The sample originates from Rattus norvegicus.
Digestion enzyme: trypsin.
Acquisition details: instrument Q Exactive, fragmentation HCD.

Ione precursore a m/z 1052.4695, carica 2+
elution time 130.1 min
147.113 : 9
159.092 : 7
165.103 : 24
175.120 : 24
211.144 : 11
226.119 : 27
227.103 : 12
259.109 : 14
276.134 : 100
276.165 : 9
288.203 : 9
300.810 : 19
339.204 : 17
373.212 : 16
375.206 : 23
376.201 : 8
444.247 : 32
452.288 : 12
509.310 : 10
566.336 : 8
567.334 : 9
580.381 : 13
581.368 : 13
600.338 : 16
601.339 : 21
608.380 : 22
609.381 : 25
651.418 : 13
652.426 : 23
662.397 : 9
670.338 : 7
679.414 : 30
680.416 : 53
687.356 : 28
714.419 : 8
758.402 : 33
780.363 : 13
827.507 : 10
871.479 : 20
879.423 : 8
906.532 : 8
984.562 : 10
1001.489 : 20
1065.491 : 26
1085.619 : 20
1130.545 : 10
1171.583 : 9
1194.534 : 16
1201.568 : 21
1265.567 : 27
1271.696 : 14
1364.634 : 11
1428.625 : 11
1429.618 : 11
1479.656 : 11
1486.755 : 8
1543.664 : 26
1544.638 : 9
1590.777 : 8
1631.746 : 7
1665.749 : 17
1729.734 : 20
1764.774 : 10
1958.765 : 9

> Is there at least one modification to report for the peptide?
Yes, this peptide carries oxidation on M14.

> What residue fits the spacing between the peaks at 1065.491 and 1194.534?
Observed 129.043, residue mass 129.043, matched to glutamate (E).

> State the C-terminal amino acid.
Arginine, written R.

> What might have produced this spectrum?
FQVWDYAEGEVETM[Oxidation]LDR
Certainty: near certain
Other contenders: none in contention

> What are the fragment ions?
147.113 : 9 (?)
159.092 : 7 (W immonium)
165.103 : 24 (?)
175.120 : 24 (y1)
211.144 : 11 (?)
226.119 : 27 (?)
227.103 : 12 (?)
259.109 : 14 (b2-NH3)
276.134 : 100 (b2)
276.165 : 9 (?)
288.203 : 9 (?)
300.810 : 19 (?)
339.204 : 17 (?)
373.212 : 16 (?)
375.206 : 23 (b3)
376.201 : 8 (?)
444.247 : 32 (?)
452.288 : 12 (?)
509.310 : 10 (?)
566.336 : 8 (?)
567.334 : 9 (?)
580.381 : 13 (?)
581.368 : 13 (?)
600.338 : 16 (?)
601.339 : 21 (?)
608.380 : 22 (?)
609.381 : 25 (?)
651.418 : 13 (?)
652.426 : 23 (?)
662.397 : 9 (?)
670.338 : 7 (?)
679.414 : 30 (?)
680.416 : 53 (?)
687.356 : 28 (?)
714.419 : 8 (?)
758.402 : 33 (?)
780.363 : 13 (y6)
827.507 : 10 (?)
871.479 : 20 (?)
879.423 : 8 (y7)
906.532 : 8 (?)
984.562 : 10 (?)
1001.489 : 20 (y9-CH4SO)
1065.491 : 26 (y9)
1085.619 : 20 (?)
1130.545 : 10 (?)
1171.583 : 9 (?)
1194.534 : 16 (y10)
1201.568 : 21 (y11-CH4SO)
1265.567 : 27 (y11)
1271.696 : 14 (?)
1364.634 : 11 (y12-CH4SO)
1428.625 : 11 (y12)
1429.618 : 11 (y12 iso1)
1479.656 : 11 (y13-CH4SO)
1486.755 : 8 (?)
1543.664 : 26 (y13)
1544.638 : 9 (?)
1590.777 : 8 (?)
1631.746 : 7 (?)
1665.749 : 17 (y14-CH4SO)
1729.734 : 20 (y14)
1764.774 : 10 (?)
1958.765 : 9 (?)

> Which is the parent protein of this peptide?
5-hydroxymethyl-dUMP N-hydrolase (Dnph1, O35820), residues 129 to 145.